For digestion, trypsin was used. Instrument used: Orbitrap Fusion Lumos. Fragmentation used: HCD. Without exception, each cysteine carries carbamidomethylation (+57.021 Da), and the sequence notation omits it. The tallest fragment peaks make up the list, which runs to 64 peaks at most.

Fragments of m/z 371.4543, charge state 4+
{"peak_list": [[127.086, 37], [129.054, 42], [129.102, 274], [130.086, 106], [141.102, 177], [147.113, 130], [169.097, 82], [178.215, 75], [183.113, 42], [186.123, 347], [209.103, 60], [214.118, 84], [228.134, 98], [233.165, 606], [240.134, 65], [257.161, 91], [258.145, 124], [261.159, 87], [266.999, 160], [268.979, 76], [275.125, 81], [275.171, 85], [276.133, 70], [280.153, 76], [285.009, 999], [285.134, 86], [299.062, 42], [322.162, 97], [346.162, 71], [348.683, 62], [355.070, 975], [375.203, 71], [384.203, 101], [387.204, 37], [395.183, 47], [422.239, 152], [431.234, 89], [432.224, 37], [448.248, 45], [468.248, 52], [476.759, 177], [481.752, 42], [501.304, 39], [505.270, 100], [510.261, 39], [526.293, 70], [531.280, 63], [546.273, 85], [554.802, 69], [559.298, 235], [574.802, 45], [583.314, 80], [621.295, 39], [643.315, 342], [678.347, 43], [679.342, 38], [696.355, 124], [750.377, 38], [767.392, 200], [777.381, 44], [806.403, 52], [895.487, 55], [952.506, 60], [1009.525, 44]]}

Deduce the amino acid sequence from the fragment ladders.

The precursor, m/z 371.4543 with charge state 4+, has neutral mass 1481.788 Da.

The y series goes from the C-terminus, and its starting value is water plus a proton (19.018):
y1 147.113: +128.095 = K
y2 275.171: +128.058 = Q
y3 422.239: +147.068 = F
y4 559.298: +137.059 = H
y5 696.355: +137.057 = H
y6 767.392: +71.037 = A
y? 1009.525: +242.133 = a mass that would fit E + L/I, or K + N
Remaining mass between the last y ion and MH+: 473.27 = an unresolved gap

b series read N-terminus first; origin at a proton (1.007):
b2 261.159: +260.152 = a mass that would fit F + L/I
b3 375.203: +114.044 = N

The complement of y 1009.525 lies 99.07 from b 375.203: V

Together the steps give [gap 260.152]NV[gap 242.133]AHHFQK, with each open stretch written as its mass.

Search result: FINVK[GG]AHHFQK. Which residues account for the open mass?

FI weighs 260.152, for the gap of 260.152.
K[GG] weighs 242.138, for the gap of 242.133.
Calculated mass 1481.789 Da; observed 1481.788 Da.

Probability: 0.99
Peaks accounted for: [(129.10, "y1-H2O"), (130.09, "y1-NH3"), (147.11, "y1"), (233.17, "a2"), (257.16, "y2-H2O"), (258.15, "y2-NH3"), (261.16, "b2"), (275.17, "y2"), (280.15, "y4^2+"), (346.16, "int(AHH)"), (348.68, "y5^2+"), (375.20, "b3"), (384.20, "y6^2+"), (422.24, "y3"), (505.27, "y7^2+"), (531.28, "b8^2+"), (554.80, "y8^2+"), (559.30, "y4"), (696.36, "y5"), (750.38, "y6-NH3"), (767.39, "y6"), (1009.53, "y7")]